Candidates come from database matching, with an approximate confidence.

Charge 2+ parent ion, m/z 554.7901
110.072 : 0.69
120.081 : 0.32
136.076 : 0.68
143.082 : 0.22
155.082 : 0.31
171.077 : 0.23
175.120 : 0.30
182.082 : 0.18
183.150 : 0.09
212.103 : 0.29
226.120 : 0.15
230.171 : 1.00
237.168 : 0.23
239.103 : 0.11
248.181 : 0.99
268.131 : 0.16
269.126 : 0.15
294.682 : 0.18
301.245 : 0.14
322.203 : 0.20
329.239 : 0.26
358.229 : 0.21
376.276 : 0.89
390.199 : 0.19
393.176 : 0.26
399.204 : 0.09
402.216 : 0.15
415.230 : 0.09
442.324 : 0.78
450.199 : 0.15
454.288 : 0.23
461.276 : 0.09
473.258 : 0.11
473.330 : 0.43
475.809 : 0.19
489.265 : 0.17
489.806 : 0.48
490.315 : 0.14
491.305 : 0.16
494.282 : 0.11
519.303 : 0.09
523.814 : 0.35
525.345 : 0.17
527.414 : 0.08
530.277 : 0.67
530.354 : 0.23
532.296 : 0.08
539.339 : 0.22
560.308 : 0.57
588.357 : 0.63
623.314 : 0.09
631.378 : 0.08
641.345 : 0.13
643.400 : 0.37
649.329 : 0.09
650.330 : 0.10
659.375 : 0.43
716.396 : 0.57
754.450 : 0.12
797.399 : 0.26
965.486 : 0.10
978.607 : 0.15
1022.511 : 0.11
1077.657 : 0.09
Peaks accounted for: 136.076 = Imm-Y, 182.082 = y1, 230.171 = intact tag, 239.103 = y2, 390.199 = b1, 393.176 = y4, 450.199 = y5, 461.276 = a2, 489.265 = b2, 560.308 = b3, 631.378 = a4, 659.375 = b4, 716.396 = b5
Top candidate: [TMT6plex]-C[Carbamidomethyl]VAVGPGGY (confidence 99%)
Mods: a TMT 6/10/11-plex tag on the N-terminus and carbamidomethylation on C1
Theoretical neutral mass: 1107.5586 Da
Precursor mass error: +6.4 ppm
Explained intensity: 25%
Bonds covered: 7 of 8
Organism: Rattus norvegicus
Stretches of unproven order: P6-G7

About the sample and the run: Taxonomy: Rattus norvegicus. Experimental condition: material: adenohypophysis; multiplexed conditions: negative control and GnRH (gonadorelin) treated. Proteolysis: trypsin. The mass spectrometer used was Q Exactive HF, with HCD as the fragmentation method.